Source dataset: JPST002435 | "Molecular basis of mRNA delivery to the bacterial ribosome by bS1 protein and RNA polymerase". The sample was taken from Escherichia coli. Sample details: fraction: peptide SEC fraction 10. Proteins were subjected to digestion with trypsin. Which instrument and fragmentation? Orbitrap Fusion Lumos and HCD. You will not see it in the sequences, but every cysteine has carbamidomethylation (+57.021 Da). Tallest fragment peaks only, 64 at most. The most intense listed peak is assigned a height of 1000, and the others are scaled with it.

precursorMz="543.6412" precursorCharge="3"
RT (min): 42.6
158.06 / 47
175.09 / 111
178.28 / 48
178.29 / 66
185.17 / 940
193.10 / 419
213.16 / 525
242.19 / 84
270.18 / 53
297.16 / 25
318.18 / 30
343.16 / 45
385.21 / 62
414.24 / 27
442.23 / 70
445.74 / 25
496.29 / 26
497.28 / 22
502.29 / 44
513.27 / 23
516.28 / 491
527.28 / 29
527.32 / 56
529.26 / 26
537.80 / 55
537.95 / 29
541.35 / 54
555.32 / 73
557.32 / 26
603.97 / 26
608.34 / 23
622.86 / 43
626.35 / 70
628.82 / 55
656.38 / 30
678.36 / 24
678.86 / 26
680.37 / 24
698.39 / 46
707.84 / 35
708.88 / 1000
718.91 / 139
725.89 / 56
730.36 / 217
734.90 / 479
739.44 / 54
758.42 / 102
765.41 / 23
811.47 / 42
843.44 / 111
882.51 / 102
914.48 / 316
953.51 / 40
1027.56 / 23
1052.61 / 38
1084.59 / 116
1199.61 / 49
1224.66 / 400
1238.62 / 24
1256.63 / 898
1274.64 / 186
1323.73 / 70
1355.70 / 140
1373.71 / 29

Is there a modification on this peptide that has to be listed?
Yes, this peptide has oxidation on M15.

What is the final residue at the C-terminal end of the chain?
Valine (V)

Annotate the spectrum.
445.74 (y8++), 502.29 (y9++), 537.80 (y10++), 622.86 (y12++), 680.37 (y13++), 708.88 (y14++), 758.42 (y15++), 213.16 (b2), 270.18 (b3), 385.21 (b4), 442.23 (b5), 555.32 (b6), 626.35 (b7), 739.44 (b8), 698.39 (y7-CH4SO), 608.34 (b7-H2O), 185.17 (a2), 242.19 (a3), 414.24 (a5), 527.32 (a6), 343.16 (GDGI internal)

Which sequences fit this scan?
IVGDGIAIKPTGNKM[Oxidation]V
Est. probability: 95%

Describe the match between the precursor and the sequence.
+3.1 ppm, based on a calculated m/z of 543.6395.